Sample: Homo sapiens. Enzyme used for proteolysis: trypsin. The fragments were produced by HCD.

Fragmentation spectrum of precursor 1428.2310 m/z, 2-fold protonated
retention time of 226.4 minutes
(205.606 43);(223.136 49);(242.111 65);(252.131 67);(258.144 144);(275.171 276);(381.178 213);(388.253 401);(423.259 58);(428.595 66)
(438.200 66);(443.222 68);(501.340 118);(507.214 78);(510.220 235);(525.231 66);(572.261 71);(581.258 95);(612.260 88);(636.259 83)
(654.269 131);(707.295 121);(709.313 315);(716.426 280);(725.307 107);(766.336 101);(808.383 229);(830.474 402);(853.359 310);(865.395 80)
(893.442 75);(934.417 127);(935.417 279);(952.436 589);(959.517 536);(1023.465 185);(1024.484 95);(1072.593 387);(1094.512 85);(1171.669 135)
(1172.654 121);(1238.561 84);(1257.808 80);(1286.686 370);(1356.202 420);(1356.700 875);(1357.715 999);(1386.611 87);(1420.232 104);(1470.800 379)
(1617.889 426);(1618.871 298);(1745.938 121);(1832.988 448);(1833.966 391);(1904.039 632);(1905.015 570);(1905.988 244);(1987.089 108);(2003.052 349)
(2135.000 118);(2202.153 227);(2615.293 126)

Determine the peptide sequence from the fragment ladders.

At charge 2+, a precursor m/z of 1428.2310 gives a neutral mass of 2854.447 Da.

The y ions, taken from the C-terminus, build up from water plus a proton (19.018):
y2 275.171: +256.153 = perhaps K + Q (order unknown)
y3 388.253: +113.082 = L/I
y4 501.340: +113.087 = L/I
y6 716.426: +215.086 = perhaps N + T, or Q + S (order unknown)
y7 830.474: +114.048 = N
y8 959.517: +129.043 = E
y9 1072.593: +113.076 = L/I
y10 1171.669: +99.076 = V
y11 1286.686: +115.017 = D
y12 1357.715: +71.029 = A
y13 1470.800: +113.085 = L/I
y15 1745.938: +275.138 = perhaps F + Q, or K + M(+15.99) (order unknown)
y16 1832.988: +87.050 = S
y17 1904.039: +71.051 = A
MH+ exceeds the last y ion by 951.42, corresponding to a gap, left open

In the b series, reading runs from the N-terminus and begins at a proton (1.007):
b? 242.111: +241.104 = a gap, left open
b? 525.231: +283.120 = perhaps P + W (order unknown)
b? 654.269: +129.038 = E
b? 725.307: +71.038 = A
b? 853.359: +128.052 = Q
b? 952.436: +99.077 = V
b? 1023.465: +71.029 = A
b? 1238.561: +215.096 = perhaps N + T, or Q + S (order unknown)

Given the precursor mass, the b ion at 1238.561 and the y ion at 1745.938 break bonds that are 128.04 apart: Q
Given the precursor mass, the b ion at 1238.561 and the y ion at 1470.800 break bonds that are 147.10 apart: F

Sequence with mass gaps: [241.104][283.120]EAQVASQFLADVLEN[215.086]LL[256.153]. Each L may be isoleucine.

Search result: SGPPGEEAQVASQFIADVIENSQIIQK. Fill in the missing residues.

241.104: SGP, 241.106 by calculation
283.120: PGE, 283.117 by calculation
215.086: SQ, 215.091 by calculation
256.153: QK, 256.154 by calculation
The peptide's calculated mass is 2854.435 Da.

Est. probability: 0.99
Peak annotations:
242.111  b3+
252.131  internal GPP
258.144  y2-NH3+
275.171  y2+
381.178  internal PPGE
388.253  y3+
443.222  internal NSQI
501.340  y4+
507.214  b6-H2O+
510.220  internal PPGEE
525.231  b6+
581.258  internal PPGEEA
612.260  internal PGEEAQ
636.259  b7-H2O+
654.269  b7+
707.295  b8-H2O+
716.426  y6+
725.307  b8+
830.474  y7+
853.359  b9+
934.417  b10-H2O+
935.417  b10-NH3+
952.436  b10+
959.517  y8+
1023.465  b11+
1072.593  y9+
1171.669  y10+
1238.561  b13+
1286.686  y11+
1356.202  y25++
1356.700  y25++ isotope
1357.715  y12+
1470.800  y13+
1617.889  y14+
1745.938  y15+
1832.988  y16+
1904.039  y17+
2003.052  y18+
2202.153  y20+